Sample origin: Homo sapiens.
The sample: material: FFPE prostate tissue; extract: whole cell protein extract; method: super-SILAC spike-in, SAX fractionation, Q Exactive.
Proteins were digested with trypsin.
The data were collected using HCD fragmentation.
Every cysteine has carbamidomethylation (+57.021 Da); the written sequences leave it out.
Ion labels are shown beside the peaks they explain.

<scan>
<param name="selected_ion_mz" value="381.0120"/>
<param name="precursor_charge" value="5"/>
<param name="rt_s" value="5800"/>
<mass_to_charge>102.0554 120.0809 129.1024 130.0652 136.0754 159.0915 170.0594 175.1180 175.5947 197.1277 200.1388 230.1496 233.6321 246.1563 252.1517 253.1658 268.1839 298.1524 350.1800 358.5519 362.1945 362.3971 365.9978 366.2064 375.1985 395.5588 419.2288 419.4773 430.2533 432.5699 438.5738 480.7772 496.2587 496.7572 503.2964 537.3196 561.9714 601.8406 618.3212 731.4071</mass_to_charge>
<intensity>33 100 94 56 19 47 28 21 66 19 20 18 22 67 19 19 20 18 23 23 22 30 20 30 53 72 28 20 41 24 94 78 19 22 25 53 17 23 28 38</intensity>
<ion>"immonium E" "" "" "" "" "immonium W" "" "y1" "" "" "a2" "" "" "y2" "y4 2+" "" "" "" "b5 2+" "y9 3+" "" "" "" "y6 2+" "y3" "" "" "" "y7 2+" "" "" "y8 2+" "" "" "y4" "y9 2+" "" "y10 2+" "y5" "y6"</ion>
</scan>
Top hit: NLRWEELTKLDKEAR, 99%
Modified residues: none | Chemical formula: C83H137N25O26 | Cleavages seen: 10 of 14 | Taxon: Homo sapiens | Neutral mass: 1900.024 Da | Order taken from the database: N1-E5